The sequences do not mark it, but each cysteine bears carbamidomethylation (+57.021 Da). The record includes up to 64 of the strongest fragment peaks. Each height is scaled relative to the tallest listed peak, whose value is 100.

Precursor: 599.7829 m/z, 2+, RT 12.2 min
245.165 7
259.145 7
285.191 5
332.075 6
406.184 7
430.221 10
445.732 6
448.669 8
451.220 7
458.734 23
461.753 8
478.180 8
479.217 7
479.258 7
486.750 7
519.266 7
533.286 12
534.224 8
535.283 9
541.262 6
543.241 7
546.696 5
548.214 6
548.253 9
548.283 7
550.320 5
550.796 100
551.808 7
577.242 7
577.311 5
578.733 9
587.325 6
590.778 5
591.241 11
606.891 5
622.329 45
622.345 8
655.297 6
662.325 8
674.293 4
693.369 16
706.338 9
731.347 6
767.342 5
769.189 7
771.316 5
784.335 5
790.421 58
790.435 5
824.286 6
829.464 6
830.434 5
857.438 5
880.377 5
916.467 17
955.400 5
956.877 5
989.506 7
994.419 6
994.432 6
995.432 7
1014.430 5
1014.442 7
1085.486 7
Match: LAGS(+79.97)PAPSGHPK 99%
Modified residues: phosphorylation on S4; Chemical formula: C49H80N15O18P; Backbone bonds with an ion: 8 of 11; From protein: Opioid growth factor receptor (OGFR, Q9NZT2); Protein positions: 481-492; Protein's organism: Homo sapiens; Stretches of unproven order: S8-H10, P11-K12
Fragment annotation:
y_6	622.329
y_7	693.369
y_8	790.421
y_9++	479.217
y_10	1014.442
y_11	1085.486
y_11++	543.241
b_6	577.242
b_7	674.293
b_10	955.400
y_9-H3PO4++	430.221
y_10-H3PO4	916.467
y_10-H3PO4++	458.734
b_6-H3PO4	479.258
b_10-H3PO4	857.438
parent-H3PO4++	550.796
parent-H2O++	590.778

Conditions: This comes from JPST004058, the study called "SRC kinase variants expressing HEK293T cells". Species: Homo sapiens. Experimental condition: strain: HEK293T; material: cell lysate; extract: TiO2 phosphopeptide enrichment. The proteins were cleaved with trypsin.